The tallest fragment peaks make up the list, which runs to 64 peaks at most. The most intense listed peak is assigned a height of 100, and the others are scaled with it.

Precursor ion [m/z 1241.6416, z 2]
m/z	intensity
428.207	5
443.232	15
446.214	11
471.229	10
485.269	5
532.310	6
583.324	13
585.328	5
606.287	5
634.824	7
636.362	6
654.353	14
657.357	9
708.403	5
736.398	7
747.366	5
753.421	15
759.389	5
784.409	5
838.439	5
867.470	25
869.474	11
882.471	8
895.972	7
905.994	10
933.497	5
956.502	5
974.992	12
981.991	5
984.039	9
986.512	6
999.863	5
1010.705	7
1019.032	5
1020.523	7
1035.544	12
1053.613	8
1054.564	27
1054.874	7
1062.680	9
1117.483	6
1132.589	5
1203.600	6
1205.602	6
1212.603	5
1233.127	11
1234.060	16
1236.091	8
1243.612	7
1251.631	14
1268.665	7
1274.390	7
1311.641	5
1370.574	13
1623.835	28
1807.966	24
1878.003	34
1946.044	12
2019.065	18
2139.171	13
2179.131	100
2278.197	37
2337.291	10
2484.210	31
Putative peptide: AQAALQAVNSVQSGNLALAASAAAVDA [probable]
PTMs: none; Explained intensity: 43%; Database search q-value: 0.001; Protein's organism: Homo sapiens; Cleavage: one end was not made by the enzyme
Peaks accounted for:
428.207	5	y5-18
443.232	15	?
446.214	11	?
471.229	10	?
485.269	5	?
532.310	6	?
583.324	13	b6
585.328	5	?
606.287	5	?
634.824	7	?
636.362	6	?
654.353	14	b7
657.357	9	?
708.403	5	?
736.398	7	b8-17
747.366	5	?
753.421	15	b8
759.389	5	?
784.409	5	?
838.439	5	?
867.470	25	b9
869.474	11	?
882.471	8	?
895.972	7	?
905.994	10	?
933.497	5	?
956.502	5	?
974.992	12	?
981.991	5	?
984.039	9	?
986.512	6	?
999.863	5	?
1010.705	7	?
1019.032	5	?
1020.523	7	?
1035.544	12	b11-18
1053.613	8	?
1054.564	27	?
1054.874	7	?
1062.680	9	?
1117.483	6	?
1132.589	5	?
1203.600	6	?
1205.602	6	?
1212.603	5	?
1233.127	11	precursor-17(2+)
1234.060	16	?
1236.091	8	?
1243.612	7	?
1251.631	14	b13-17
1268.665	7	b13
1274.390	7	?
1311.641	5	?
1370.574	13	?
1623.835	28	b17
1807.966	24	b19
1878.003	34	?
1946.044	12	?
2019.065	18	b22-18
2139.171	13	?
2179.131	100	b24
2278.197	37	b25
2337.291	10	?
2484.210	31	?

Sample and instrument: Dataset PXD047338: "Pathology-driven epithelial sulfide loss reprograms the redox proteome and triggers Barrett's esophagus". The sample was prepared from Homo sapiens. The proteins were cleaved with trypsin. The mass spectrometer used for acquisition was timsTOF Pro 2.